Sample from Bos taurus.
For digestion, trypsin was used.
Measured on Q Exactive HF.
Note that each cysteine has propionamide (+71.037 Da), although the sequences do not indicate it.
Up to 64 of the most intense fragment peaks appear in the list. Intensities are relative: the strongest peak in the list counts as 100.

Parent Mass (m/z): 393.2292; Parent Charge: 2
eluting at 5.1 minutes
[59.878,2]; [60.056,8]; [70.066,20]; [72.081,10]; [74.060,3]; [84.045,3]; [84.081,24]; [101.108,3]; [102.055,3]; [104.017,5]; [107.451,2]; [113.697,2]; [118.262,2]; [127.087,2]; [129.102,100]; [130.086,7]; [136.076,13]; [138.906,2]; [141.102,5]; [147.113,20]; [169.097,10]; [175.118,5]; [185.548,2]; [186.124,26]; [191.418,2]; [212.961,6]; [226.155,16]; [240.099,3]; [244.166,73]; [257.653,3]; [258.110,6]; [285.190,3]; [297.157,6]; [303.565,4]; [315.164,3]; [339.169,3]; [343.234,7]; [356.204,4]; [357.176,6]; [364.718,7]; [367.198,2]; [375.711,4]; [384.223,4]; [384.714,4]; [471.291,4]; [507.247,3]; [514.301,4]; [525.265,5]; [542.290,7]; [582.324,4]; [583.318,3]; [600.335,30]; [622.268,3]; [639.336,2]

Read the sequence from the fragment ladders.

The precursor, m/z 393.2292 with charge state 2+, has neutral mass 784.444 Da.

The y-ion series, read from the C-terminus, with a start of 19.018 (water plus a proton):
y1 147.113: +128.095 = K
y2 244.166: +97.053 = P
y3 343.234: +99.068 = V
y4 471.291: +128.057 = Q
y5 600.335: +129.044 = E
Last y ion to whole peptide (MH+): 185.12 = possibly G + K (order not shown)

b-ion series, N-terminus onward, starting at 1.007 (a proton):
b2 186.124: +185.117 = possibly G + K (order not shown)
b3 315.164: +129.040 = E
b5 542.290: +227.126 = possibly A + R, or L/I + N, or Q + V (order not shown)
MH+ minus water minus the last b ion: 225.15 = possibly K + P (order not shown)

What the steps support is (185.117 Da)EQVPK; they leave the rest open.

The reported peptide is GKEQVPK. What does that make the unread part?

- GK: calculated 185.116, observed 185.117
Calculated mass 784.444 Da; observed 784.444 Da.

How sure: 99%
Ions assigned: 129.102 = y1-H2O; 244.166 = y2; 600.335 = y5; 186.124 = b2; 84.081 = immonium K-NH3; 70.066 = immonium P; 147.113 = y1; 226.155 = y2-H2O; 72.081 = immonium V; 169.097 = b2-NH3; 364.718 = y6++; 130.086 = y1-NH3; 542.290 = b5; 343.234 = y3; 258.110 = int(EQ); 297.157 = b3-H2O; 357.176 = int(EQV); 525.265 = b5-NH3; 356.204 = y6-NH3++; 582.324 = y5-H2O; 471.291 = y4; 384.714 = p-NH3++; 384.223 = p-H2O++; 514.301 = a5; 240.099 = int(EQ-H2O); 315.164 = b3; 339.169 = int(EQV-H2O); 84.045 = immonium E-H2O; 102.055 = immonium E; 101.108 = immonium K